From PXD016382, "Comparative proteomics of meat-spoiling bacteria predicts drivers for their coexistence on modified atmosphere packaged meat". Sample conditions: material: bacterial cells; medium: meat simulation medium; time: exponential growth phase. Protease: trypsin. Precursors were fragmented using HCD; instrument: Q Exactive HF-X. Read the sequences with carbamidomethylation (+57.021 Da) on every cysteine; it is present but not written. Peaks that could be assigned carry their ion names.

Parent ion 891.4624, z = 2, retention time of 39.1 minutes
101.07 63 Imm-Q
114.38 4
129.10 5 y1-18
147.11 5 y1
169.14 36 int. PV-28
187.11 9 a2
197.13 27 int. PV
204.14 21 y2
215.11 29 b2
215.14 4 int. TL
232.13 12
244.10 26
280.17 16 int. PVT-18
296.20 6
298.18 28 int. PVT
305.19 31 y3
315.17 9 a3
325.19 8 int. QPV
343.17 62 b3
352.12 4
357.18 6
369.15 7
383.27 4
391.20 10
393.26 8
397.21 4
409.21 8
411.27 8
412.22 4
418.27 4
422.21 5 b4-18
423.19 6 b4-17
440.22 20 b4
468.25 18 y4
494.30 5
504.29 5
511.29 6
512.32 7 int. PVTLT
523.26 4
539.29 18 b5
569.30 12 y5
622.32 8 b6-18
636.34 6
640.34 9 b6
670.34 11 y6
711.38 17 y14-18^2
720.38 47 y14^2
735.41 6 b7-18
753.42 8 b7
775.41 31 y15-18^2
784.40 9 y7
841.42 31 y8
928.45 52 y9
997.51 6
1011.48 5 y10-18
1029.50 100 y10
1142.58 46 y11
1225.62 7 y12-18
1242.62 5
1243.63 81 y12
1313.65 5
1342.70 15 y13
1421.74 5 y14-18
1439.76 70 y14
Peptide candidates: {"VDQPVTLTSGNTTYTGK": "secure"}
PTMs: none
Chemical formula: C76H124N20O29
Calculated mass: 1780.8843 Da
Error: +14.5 ppm
Explained intensity: 86%
Cleavages seen: 15 of 16
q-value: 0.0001
Source protein: HlyD family efflux transporter periplasmic adaptor subunit (RAK27_02255, A0AAW9JQ85)
Residues: 148-164
Observed mass: 1780.910 Da
Residues the ladder does not order: V1-D2
Further peaks fit a co-eluting peptide: GGEIIASGTPEEVANNPK (2+), giving b3 244.10, b4 357.18, y9 997.51, y12 1242.62, y13 1313.65